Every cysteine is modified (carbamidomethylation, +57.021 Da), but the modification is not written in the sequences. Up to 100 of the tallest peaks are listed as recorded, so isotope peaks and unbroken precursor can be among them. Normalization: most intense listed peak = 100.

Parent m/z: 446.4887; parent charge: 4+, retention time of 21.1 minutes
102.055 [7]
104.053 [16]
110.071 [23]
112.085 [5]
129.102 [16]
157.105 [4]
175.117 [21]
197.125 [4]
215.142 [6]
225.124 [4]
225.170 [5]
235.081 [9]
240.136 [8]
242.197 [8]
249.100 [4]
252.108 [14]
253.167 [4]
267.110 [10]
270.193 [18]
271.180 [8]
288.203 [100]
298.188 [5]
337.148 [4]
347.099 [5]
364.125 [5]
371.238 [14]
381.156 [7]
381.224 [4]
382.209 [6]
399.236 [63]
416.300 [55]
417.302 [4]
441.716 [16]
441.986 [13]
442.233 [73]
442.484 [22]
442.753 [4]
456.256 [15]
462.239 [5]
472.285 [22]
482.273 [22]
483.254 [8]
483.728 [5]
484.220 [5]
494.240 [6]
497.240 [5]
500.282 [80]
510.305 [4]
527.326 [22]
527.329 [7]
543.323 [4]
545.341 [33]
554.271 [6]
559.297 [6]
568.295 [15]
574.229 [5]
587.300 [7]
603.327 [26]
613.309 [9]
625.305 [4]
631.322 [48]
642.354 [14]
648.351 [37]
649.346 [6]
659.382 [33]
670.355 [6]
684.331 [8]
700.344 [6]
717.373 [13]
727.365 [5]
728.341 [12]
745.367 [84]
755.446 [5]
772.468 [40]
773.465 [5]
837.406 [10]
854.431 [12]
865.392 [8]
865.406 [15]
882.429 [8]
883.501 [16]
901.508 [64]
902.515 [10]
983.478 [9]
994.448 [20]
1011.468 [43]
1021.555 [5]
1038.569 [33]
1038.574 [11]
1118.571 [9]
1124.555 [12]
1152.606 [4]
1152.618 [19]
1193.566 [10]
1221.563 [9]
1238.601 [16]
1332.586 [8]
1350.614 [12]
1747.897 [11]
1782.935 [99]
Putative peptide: RLETMNHELNEKLR
Assignment confidence: firm, 99%
Runners-up: none
Modified residues: none
Elemental formula: C74H127N25O24S
Monoisotopic mass: 1781.9207 Da
Explained intensity: 82%
Cleavages seen: 12 of 13
Observed mass: 1781.926 Da
Order taken from the database: R1-L2
Assigned peaks: y2 (288.203); precursor (1782.935); b6 (745.367); b4 (500.282); precursor-NH3++++ (442.233); y7 (901.508); b3 (399.236); y3 (416.300); b5 (631.322); b8 (1011.468); y6 (772.468); y8 (1038.569); y4 (545.341); y5 (659.382); a5 (603.327); immonium H (110.071); b4-H2O (482.273); a4 (472.285); precursor-NH3++++ 13C (442.484); y1 (175.117); b8-NH3 (994.448); y9 (1152.618); b2 (270.193); immonium M (104.053); b7++ (441.716); y7-H2O (883.501); b10 (1238.601); y9-NH3++ (568.295); internal NH (252.108); y5-NH3 (642.354); a3 (371.238); a6 (717.373); precursor-H2O++++ (441.986); b9 (1124.555); b11-NH3 (1350.614); b6-NH3 (728.341); a7 (854.431); internal HE (267.110); y7 13C (902.515); b5-H2O (613.309); a8 (983.478); b10-NH3 (1221.563); b11++ (684.331); b4-NH3 (483.254); y2-NH3 (271.180); a2 (242.197); b7-NH3 (865.392); b7 (882.429); immonium E (102.055); y4-H2O (527.329); b3-NH3 (382.209); b9-NH3++ (554.271); y6-NH3 (755.446); b6-H2O (727.365); y11+++ (462.239); y8-NH3 (1021.555); y6 13C (773.465); internal HE-H2O (249.100); b2-NH3 (253.167); y3 13C (417.302); b3-H2O (381.224)

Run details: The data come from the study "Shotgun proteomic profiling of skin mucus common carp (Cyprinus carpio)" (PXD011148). Source organism: Cyprinus carpio. Enzymatic digestion was performed using trypsin. Run on TripleTOF 5600.